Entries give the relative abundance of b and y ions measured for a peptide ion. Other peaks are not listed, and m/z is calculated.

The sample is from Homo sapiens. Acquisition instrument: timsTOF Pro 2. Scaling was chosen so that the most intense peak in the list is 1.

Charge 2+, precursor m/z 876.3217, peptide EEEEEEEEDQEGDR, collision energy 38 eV
259.092 Th, 0.397 b2; 290.146 Th, 0.492 y2; 347.167 Th, 0.401 y3;
388.135 Th, 0.847 b3; 476.210 Th, 1.000 y4; 517.178 Th, 0.595 b4;
604.269 Th, 0.376 y5; 646.220 Th, 0.372 b5; 719.295 Th, 0.657 y6;
775.263 Th, 0.318 b6; 848.338 Th, 0.388 y7; 904.305 Th, 0.442 b7;
977.381 Th, 0.186 y8; 1033.348 Th, 0.446 b8; 1106.423 Th, 0.525 y9;
1148.375 Th, 0.409 b9; 1235.466 Th, 0.306 y10; 1364.508 Th, 0.244 y11;
1493.551 Th, 0.331 y12

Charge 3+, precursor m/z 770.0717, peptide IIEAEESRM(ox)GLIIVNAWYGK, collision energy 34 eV
227.175 Th, 0.338 b2; 427.255 Th, 0.305 b4; 538.258 Th, 0.056 b9 2+;
556.298 Th, 0.182 b5; 588.842 Th, 0.171 y10 2+; 736.395 Th, 0.094 b13 2+;
772.372 Th, 0.267 b7; 837.425 Th, 0.165 y7; 876.959 Th, 0.484 y15 2+;
878.469 Th, 0.088 b16 2+; 928.473 Th, 0.149 b8; 941.480 Th, 0.492 y16 2+;
1041.520 Th, 1.000 y18 2+; 1098.062 Th, 0.195 y19 2+

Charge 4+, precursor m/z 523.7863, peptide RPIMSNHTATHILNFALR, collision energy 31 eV
359.240 Th, 0.235 y3; 367.245 Th, 0.262 b3; 418.713 Th, 0.243 b7 2+;
469.237 Th, 0.364 b8 2+; 492.293 Th, 0.330 y8 2+; 498.286 Th, 0.323 b4;
504.756 Th, 0.267 b9 2+; 506.309 Th, 0.619 y4; 555.280 Th, 0.197 b10 2+;
585.318 Th, 0.175 b5; 620.352 Th, 0.707 y5; 623.809 Th, 0.248 b11 2+;
628.859 Th, 0.192 y11 2+; 699.361 Th, 0.381 b6; 733.436 Th, 1.000 y6;
836.420 Th, 0.216 b7; 846.520 Th, 0.369 y7; 863.446 Th, 0.447 y15 2+;
867.449 Th, 0.216 b15 2+; 983.578 Th, 0.257 y8; 1008.504 Th, 0.175 b9;
1084.626 Th, 0.134 y9; 1109.552 Th, 0.435 b10; 1155.663 Th, 0.146 y10

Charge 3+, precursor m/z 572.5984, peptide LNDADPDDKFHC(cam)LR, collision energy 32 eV
343.161 Th, 0.283 b3; 366.684 Th, 0.232 y5 2+; 414.198 Th, 0.189 b4;
430.732 Th, 0.348 y6 2+; 448.234 Th, 0.426 y3; 488.245 Th, 0.417 y7 2+;
545.759 Th, 0.725 y8 2+; 585.293 Th, 0.570 y4; 594.285 Th, 1.000 y9 2+;
651.798 Th, 0.285 y10 2+; 687.317 Th, 0.222 y11 2+; 732.361 Th, 0.397 y5;
741.305 Th, 0.159 b7; 744.830 Th, 0.194 y12 2+; 801.852 Th, 0.367 y13 2+;
860.456 Th, 0.466 y6; 975.483 Th, 0.194 y7; 1090.510 Th, 0.177 y8;
1187.563 Th, 0.132 y9; 1302.590 Th, 0.114 y10

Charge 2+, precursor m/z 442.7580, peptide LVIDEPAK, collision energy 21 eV
213.160 Th, 0.172 b2; 315.203 Th, 0.132 y3; 441.271 Th, 0.116 b4;
444.245 Th, 0.111 y4; 559.272 Th, 0.141 y5; 667.366 Th, 0.087 b6;
672.356 Th, 1.000 y6; 771.425 Th, 0.148 y7

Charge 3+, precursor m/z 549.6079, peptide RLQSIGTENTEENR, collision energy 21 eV
381.672 Th, 1.000 y6 2+; 418.204 Th, 0.673 y3; 525.228 Th, 0.937 y9 2+;
547.247 Th, 0.659 y4; 598.367 Th, 0.380 b5; 762.338 Th, 0.117 y6;
891.380 Th, 0.434 y7; 1049.449 Th, 0.434 y9